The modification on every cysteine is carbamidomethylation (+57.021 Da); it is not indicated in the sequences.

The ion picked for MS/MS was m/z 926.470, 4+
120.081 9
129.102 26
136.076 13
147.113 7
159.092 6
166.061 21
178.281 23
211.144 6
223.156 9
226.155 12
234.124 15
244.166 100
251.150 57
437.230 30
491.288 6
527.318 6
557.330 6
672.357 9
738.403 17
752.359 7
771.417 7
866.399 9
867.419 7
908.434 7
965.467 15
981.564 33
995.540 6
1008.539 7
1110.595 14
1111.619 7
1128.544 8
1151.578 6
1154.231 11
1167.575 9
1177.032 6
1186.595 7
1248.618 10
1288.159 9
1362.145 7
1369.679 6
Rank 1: IHWWENVYGFDMSCIKDVAIKEPLVDVVDPK
Certainty: highly likely
PTMs: only the fixed ones; Elemental formula: C171H256N40O48S2; Calculated mass: 3701.8262 Da; Cleavages seen: 13 of 30; Source protein: Protein arginine N-methyltransferase 1 (Prmt1, Q9JIF0); Precursor neutral mass: 3701.851 Da
Ion assignments:
* 120.081 = F immonium
* 129.102 = y_1-H2O+
* 136.076 = Y immonium
* 147.113 = y_1+
* 159.092 = W immonium
* 211.144 = int(PL)
* 223.156 = a_2+
* 226.155 = y_2-H2O+
* 244.166 = y_2+
* 251.150 = b_2+
* 437.230 = b_3+
* 491.288 = y_9++
* 557.330 = y_5+
* 672.357 = y_6+
* 752.359 = b_5+
* 771.417 = y_7+
* 866.399 = b_6+
* 965.467 = b_7+
* 981.564 = y_9+
* 1110.595 = y_10+
* 1128.544 = b_8+
* 1151.578 = y_29+++
* 1288.159 = y_23++
* 1369.679 = y_24++

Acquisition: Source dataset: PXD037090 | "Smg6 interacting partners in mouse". The material is from Mus musculus. Recorded for this sample: material: chromatoid body from testis; genotype: control (Smg6 floxed, Ngn3-Cre negative); extract: DDX4 immunoprecipitation (chromatoid body isolation). Digested with trypsin. Fragmentation: HCD; instrument: LTQ Orbitrap Elite.